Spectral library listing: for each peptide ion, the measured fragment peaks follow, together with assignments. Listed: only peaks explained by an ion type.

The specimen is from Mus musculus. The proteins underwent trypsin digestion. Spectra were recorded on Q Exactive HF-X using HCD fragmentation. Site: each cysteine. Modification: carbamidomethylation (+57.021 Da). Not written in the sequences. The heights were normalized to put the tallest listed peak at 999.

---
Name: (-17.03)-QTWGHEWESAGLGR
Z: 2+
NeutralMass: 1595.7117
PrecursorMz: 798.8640
peaks:
  101.071: 122  # imm. Q
  102.055: 130  # imm. E
  110.072: 613  # imm. H
  159.092: 260  # imm. W
  175.120: 596  # y1
  185.092: 126  # a2
  213.087: 129  # b2
  232.142: 245  # y2
  402.246: 197  # y4
  473.285: 168  # y5
  560.315: 462  # y6
  565.251: 448  # a5
  571.273: 482  # y10²⁺
  593.247: 648  # b5
  599.783: 284  # y11²⁺
  689.357: 395  # y7
  692.823: 122  # y12²⁺
  693.322: 162  # y12²⁺ M+1
  694.290: 171  # a6
  722.290: 738  # b6
  789.858: 630  # parent-H2O²⁺
  875.438: 999  # y8
  986.462: 174  # y9-H2O
  1004.482: 823  # y9
  1037.412: 145  # b8
  1141.534: 133  # y10
  1198.558: 131  # y11
Match confidence: confident

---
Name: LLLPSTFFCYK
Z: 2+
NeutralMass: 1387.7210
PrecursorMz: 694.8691
peaks:
  120.081: 215  # imm. F
  129.103: 223  # y1-H2O
  130.087: 24  # y1-NH3
  136.076: 404  # imm. Y
  147.113: 72  # y1
  157.097: 71  # PS-CO internal
  183.150: 81  # LP-CO internal
  185.093: 59  # PS internal
  199.181: 533  # a2
  211.145: 55  # LP internal
  227.176: 999  # b2
  268.129: 31  # PST-H2O internal
  286.141: 24  # PST internal
  310.175: 30  # y2
  340.262: 60  # b3
  470.205: 98  # y3
  525.242: 435  # y8²⁺
  573.269: 30  # y9-NH3²⁺
  581.784: 98  # y9²⁺
  617.272: 94  # y4
  764.342: 82  # y5
  865.390: 96  # y6
  952.424: 179  # y7
  1031.462: 27  # y8-H2O
  1049.478: 770  # y8
  1162.564: 98  # y9
Match confidence: confident